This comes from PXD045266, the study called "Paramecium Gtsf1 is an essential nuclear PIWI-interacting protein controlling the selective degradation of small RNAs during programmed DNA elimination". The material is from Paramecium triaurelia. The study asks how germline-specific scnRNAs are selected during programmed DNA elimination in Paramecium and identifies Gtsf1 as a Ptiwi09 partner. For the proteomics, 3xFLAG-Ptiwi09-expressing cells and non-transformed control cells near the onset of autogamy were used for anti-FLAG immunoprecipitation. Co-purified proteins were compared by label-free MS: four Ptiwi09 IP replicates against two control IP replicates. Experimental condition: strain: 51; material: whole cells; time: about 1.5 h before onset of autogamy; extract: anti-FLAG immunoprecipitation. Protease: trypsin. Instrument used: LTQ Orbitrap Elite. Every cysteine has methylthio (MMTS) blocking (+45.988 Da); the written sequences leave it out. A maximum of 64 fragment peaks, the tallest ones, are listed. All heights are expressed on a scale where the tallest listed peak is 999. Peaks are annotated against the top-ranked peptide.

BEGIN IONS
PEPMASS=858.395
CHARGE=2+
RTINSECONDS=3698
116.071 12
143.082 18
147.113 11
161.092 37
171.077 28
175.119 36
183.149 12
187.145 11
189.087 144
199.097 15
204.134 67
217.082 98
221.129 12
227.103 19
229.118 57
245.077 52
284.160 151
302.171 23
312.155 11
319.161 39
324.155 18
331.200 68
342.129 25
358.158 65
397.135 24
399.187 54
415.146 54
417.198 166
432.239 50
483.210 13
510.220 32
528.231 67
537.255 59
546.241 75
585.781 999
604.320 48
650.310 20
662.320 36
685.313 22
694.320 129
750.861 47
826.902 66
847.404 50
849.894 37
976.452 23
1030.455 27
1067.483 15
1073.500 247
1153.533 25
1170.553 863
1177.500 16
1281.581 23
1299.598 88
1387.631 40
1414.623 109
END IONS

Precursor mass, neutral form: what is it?
A neutral mass of 1714.775 Da follows from (m/z − 1.00728) × 2.

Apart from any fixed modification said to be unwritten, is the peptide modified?
No, none.

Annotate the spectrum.
161.092 a2 | 171.077 b2-H2O | 175.119 y1 | 189.087 b2 | 217.082 internal ES | 227.103 internal EP | 229.118 internal LD | 245.077 internal DE | 284.160 b3-H2O | 302.171 b3 | 324.155 internal EPP | 342.129 internal DEP | 358.158 internal LDE | 399.187 b4-H2O | 417.198 b4 | 528.231 b5-H2O | 537.255 y9++ | 546.241 b5 | 585.781 y10++ | 604.320 y5 | 847.404 y7 | 976.452 y8 | 1073.500 y9 | 1153.533 y10-NH3 | 1170.553 y10 | 1281.581 y11-H2O | 1299.598 y11 | 1414.623 y12

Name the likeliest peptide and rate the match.
- STLDEPPENESWGVR 99%

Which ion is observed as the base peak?
The signal at m/z 585.781 corresponds to y10++, namely the last 10 residues (PPENESWGVR), charge 2+.